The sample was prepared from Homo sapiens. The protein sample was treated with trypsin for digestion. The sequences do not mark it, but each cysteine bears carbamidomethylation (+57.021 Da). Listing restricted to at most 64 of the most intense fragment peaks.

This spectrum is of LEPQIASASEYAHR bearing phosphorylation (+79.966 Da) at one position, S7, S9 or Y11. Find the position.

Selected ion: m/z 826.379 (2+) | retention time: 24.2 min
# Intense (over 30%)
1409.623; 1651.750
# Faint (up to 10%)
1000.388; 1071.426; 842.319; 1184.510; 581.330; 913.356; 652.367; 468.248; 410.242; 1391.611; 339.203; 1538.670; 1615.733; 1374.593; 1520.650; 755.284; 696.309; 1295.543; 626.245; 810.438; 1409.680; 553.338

Assigned site Y11: LEPQIASASEY[+79.9663]AHR. What is seen for y4 at 626.245 and y5 at 755.284 fits Y11 and does not fit S9. Fits Y11, not S7: y5 at 755.284, y6 at 842.319 and y7 at 913.356.

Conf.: almost certain, 99%
Annotation:
mz,ion
339.20,int. PQI
410.24,int. PQIA
468.25,b4
553.34,a5
581.33,b5
626.25,y4
652.37,b6
696.31,y12-18(2+)
755.28,y5
810.44,b8
842.32,y6
913.36,y7
1000.39,y8
1071.43,y9
1184.51,y10
1295.54,y11-17
1391.61,y12-18
1409.62,y12
1520.65,y13-18
1538.67,y13
1651.75,p